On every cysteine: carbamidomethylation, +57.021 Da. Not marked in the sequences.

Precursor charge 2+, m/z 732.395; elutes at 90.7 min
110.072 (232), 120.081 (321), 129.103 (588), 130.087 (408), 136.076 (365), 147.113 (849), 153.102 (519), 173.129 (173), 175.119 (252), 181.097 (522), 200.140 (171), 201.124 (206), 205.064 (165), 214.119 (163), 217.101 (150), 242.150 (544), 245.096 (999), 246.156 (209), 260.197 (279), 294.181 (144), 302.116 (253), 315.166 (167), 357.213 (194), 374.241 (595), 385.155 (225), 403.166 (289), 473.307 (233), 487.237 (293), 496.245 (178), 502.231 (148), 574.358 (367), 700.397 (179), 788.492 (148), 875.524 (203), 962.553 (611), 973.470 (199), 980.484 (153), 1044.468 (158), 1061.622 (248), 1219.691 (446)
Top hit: PM(ox)GTVSSTITVNIK (very likely, 85%); or P(ox)MGTVSSTITVNIK (long shot, 15%)
The doubt is over which residue is modified.
Modified residues: oxidation on M2
Theoretical neutral mass: 1462.7701 Da
Explained intensity: 72%
Cleavages seen: 11 of 13
Neutral mass: 1462.775 Da
Stretches of unproven order: P1-M2, T8-I9
Peak annotations for the leading candidate:
* 147.113 = y1
* 260.197 = y2
* 374.241 = y3
* 473.307 = y4
* 574.358 = y5
* 788.492 = y7
* 875.524 = y8
* 962.553 = y9
* 1061.622 = y10
* 1219.691 = y12
* 245.096 = b2
* 302.116 = b3
* 403.166 = b4
* 502.231 = b5
* 129.103 = y1-H2O
* 130.087 = y1-NH3
* 357.213 = y3-NH3
* 181.097 = b2-CH4SO
* 385.155 = b4-H2O
* 973.470 = b10-H2O
* 217.101 = a2
* 700.397 = p-CH4SO(2+)
* 173.129 = int TV-CO
* 201.124 = int TV
* 205.064 = int M(ox)G
* 214.119 = int VN
* 315.166 = int TVN

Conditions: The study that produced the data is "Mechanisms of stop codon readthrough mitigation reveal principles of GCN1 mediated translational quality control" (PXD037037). Organisms in this study: Caenorhabditis elegans and Homo sapiens. Peptides were produced with trypsin as the protease. Data were collected with HCD fragmentation on Q Exactive HF.